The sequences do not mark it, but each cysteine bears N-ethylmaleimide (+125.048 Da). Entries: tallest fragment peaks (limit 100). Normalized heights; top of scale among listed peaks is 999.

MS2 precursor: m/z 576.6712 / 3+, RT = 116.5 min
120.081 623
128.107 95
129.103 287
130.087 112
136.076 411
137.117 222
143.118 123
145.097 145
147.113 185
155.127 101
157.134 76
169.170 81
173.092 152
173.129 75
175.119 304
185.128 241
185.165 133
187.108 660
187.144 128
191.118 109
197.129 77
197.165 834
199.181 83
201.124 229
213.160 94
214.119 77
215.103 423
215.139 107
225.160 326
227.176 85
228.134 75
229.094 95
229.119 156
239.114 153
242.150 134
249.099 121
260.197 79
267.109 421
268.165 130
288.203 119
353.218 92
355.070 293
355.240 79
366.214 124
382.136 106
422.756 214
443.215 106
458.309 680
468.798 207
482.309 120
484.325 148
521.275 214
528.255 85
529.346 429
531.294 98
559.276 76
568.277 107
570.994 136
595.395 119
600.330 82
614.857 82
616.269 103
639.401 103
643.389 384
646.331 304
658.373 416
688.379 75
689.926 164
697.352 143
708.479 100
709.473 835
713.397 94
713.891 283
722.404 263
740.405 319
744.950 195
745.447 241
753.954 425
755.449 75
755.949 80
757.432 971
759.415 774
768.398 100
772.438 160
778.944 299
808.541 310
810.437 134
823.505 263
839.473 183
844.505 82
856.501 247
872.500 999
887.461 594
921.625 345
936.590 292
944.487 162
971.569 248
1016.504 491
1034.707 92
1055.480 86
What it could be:
1. AFGRVDILVNNAGILR: near certain, 99%
Modifications: none
Calculated monoisotopic mass: 1726.9842 Da
Matched intensity: 32%
Bonds covered: 10 of 15
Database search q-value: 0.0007
From protein: Peroxisomal multifunctional enzyme type 2 (Mfe2, Q9VXJ0)
Position in protein: 92-107
Protein's organism: Drosophila melanogaster
Observed mass: 1726.992 Da
Stretches of unproven order: A1-F2, G3-D6, G13-I14
Ions assigned: 175.119: y(1) +R | 288.203: y(2) +L | 458.309: y(4) +GI | 529.346: y(5) +A | 643.389: y(6) +N | 757.432: y(7) +N | 856.501: y(8) +V | 755.449: y(14)++ | 646.331: b(6) | 759.415: b(7) +I | 872.500: b(8) +L | 971.569: b(9) +V | 600.330: b(11)++ +NN | 740.405: y(7)-NH3 | 839.473: y(8)-NH3 | 191.118: a(2) | 844.505: a(8) | 570.994: p-NH3+++ | 242.150: int(AGI) | 120.081: immonium F | 755.949: y(14)++ M+1

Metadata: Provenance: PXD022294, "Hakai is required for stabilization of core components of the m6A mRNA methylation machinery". The origin of the sample is Drosophila melanogaster. Sample details: strain: S2R+; material: cells; silac mix: Hakai knockdown (heavy) vs lacZ control knockdown (light), forward. For digestion, trypsin was used. Precursors were fragmented using HCD; instrument: Q Exactive Plus.